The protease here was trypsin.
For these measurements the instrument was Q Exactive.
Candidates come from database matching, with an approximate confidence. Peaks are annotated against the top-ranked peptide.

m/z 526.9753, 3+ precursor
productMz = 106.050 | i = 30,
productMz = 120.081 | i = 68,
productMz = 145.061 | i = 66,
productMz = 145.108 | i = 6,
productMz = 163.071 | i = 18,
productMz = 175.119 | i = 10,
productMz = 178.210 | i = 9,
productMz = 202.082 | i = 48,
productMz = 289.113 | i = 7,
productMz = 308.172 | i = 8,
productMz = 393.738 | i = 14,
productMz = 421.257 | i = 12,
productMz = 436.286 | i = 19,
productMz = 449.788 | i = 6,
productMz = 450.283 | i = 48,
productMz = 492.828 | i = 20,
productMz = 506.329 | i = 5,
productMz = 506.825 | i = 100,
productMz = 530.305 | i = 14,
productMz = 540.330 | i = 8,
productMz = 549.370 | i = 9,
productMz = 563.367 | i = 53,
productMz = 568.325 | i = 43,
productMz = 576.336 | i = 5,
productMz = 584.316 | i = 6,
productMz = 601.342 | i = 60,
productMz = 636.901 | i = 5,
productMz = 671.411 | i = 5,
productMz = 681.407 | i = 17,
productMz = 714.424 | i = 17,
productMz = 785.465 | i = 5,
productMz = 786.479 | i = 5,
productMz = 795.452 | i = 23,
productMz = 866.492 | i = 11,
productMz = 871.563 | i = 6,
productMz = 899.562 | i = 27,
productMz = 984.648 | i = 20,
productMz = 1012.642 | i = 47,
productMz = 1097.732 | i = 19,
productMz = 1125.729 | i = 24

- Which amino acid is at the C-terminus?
  S = serine.

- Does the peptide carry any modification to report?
  Yes: an iTRAQ 4-plex tag on the N-terminus.

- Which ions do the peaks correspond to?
  m/z 106.050: y1
m/z 120.081: imm. F
m/z 145.061: y2-H2O
m/z 145.108: tag ion
m/z 163.071: y2
m/z 202.082: y3-H2O
m/z 289.113: y4-H2O
m/z 393.738: b5²⁺
m/z 450.283: b6²⁺
m/z 506.825: b7²⁺
m/z 563.367: b8²⁺
m/z 576.336: b3
m/z 636.901: b9²⁺
m/z 671.411: b10-H2O²⁺
m/z 786.479: b5
m/z 871.563: a6
m/z 899.562: b6
m/z 984.648: a7
m/z 1012.642: b7
m/z 1097.732: a8
m/z 1125.729: b8

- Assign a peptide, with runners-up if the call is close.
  {"[iTRAQ4plex]-FQRPLLLLFSGGS": "very strong"}

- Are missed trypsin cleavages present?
  Missed sites: 0.

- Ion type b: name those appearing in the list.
  b3, b5, b6, b7, b8 and b9.